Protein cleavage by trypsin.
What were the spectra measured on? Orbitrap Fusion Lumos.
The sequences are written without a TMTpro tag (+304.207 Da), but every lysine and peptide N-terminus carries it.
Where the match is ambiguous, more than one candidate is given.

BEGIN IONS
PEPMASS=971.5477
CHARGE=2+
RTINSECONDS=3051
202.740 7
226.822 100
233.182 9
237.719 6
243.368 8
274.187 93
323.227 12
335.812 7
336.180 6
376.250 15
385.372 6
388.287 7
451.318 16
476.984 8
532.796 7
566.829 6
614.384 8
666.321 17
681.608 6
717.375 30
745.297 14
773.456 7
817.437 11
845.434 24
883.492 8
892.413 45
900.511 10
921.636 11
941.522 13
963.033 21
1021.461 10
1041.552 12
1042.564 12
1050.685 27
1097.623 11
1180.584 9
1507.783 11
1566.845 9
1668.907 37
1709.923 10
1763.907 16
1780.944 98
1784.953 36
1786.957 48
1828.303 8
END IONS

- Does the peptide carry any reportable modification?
  No modification to report.

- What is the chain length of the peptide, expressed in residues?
  It contains 11 residues.

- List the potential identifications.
    ALKEPENYDVR | 99%

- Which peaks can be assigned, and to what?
  274.187 -> y2; 892.413 -> y7; 1668.907 -> b9; 1050.685 -> b4; 963.033 -> prec-NH3^2+; 666.321 -> y5; 376.250 -> b1; 921.636 -> b3; 1021.461 -> y8; 1566.845 -> y10

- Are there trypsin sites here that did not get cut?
  1, on the C-terminal side of K3.

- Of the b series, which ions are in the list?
  b1, b3, b4 and b9.

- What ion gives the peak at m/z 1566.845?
  The peak at m/z 1566.845 comes from y10, that is, the last 10 residues (LKEPENYDVR), charge 1+.